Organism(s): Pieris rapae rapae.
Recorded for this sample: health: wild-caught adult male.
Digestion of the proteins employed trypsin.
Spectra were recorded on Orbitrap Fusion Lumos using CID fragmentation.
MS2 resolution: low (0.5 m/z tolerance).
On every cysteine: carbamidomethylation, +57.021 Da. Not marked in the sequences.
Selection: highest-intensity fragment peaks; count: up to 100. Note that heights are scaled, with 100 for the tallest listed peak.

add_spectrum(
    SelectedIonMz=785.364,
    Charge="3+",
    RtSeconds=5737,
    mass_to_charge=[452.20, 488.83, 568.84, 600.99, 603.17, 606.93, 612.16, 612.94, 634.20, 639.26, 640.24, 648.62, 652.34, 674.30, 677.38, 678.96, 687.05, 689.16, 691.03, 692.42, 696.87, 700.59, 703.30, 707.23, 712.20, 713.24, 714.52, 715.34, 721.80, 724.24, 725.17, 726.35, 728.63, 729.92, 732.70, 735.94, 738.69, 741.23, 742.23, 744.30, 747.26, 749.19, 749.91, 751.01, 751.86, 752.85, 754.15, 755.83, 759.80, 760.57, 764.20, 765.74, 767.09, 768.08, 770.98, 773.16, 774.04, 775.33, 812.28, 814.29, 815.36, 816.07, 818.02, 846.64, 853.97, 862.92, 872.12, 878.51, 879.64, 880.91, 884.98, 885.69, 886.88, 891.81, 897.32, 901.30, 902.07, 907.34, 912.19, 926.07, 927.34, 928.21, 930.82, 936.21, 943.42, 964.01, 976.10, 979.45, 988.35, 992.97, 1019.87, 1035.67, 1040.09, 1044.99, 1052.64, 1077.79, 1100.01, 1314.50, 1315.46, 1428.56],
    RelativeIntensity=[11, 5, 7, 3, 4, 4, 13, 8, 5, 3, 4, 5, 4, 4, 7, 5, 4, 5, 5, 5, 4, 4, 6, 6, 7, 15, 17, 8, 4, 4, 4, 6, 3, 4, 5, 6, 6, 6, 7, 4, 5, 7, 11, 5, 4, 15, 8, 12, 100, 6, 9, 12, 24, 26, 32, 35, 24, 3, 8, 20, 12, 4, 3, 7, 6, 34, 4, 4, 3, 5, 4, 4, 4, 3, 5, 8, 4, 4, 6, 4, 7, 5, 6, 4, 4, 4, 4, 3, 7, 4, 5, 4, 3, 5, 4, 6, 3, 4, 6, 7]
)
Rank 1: LSTFFESCGVADLITTCYGGR (probable)
Mods: only the fixed ones
Calculated monoisotopic mass: 2353.0719 Da
Explained intensity: 19%
Backbone bonds with an ion: 7 of 20
Residues the ladder does not order: L1-S7, C8-D12, Y18-R21
Marked peaks: 452.20 y4, 612.16 y5, 713.24 y6, 814.29 y7, 927.34 y8, 812.28 b7, 1314.50 b12, 714.52 b13^2, 770.98 b14^2, 862.92 b16-H2O^2